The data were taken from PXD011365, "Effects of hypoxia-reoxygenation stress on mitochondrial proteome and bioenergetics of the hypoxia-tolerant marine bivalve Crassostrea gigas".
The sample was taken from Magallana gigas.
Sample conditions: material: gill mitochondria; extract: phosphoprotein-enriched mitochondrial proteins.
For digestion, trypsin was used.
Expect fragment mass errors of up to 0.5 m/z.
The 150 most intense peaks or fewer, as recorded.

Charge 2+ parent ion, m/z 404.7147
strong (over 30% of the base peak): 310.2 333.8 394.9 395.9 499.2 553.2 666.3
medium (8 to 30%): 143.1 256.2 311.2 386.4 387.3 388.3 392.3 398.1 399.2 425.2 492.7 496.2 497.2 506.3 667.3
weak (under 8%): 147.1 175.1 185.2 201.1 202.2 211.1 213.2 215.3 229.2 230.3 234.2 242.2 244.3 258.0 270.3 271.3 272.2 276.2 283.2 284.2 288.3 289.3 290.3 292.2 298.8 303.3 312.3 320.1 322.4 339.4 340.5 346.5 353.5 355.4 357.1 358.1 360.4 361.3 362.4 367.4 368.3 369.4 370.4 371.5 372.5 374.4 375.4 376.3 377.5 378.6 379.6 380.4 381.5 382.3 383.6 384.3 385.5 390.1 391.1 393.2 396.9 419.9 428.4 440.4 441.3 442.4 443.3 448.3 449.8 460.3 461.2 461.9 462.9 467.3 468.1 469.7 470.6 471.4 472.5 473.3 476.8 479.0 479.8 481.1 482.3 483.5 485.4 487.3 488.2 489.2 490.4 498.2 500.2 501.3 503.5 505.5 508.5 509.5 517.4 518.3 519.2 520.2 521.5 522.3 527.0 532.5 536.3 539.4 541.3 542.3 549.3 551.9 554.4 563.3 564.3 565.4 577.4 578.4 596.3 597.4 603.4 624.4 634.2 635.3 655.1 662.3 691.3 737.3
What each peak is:
147.1 y1 +K
310.2 y2 +Y
425.2 y3 +D
553.2 y4 +Q
666.3 y5 +L
333.8 y5(2+)
737.3 y6 +A
143.1 b2 +AA
256.2 b3 +L
499.2 b5 +QD
662.3 b6 +Y
500.2 b5 M+1
554.4 y4 M+1
667.3 y5 M+1
Proposed peptides:
1) AALQDYK: 99%
Molecular formula: C36H57N9O12
Monoisotopic mass: 807.4127 Da
Precursor error: +2.7 ppm
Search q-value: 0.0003
Measured neutral mass: 807.415 Da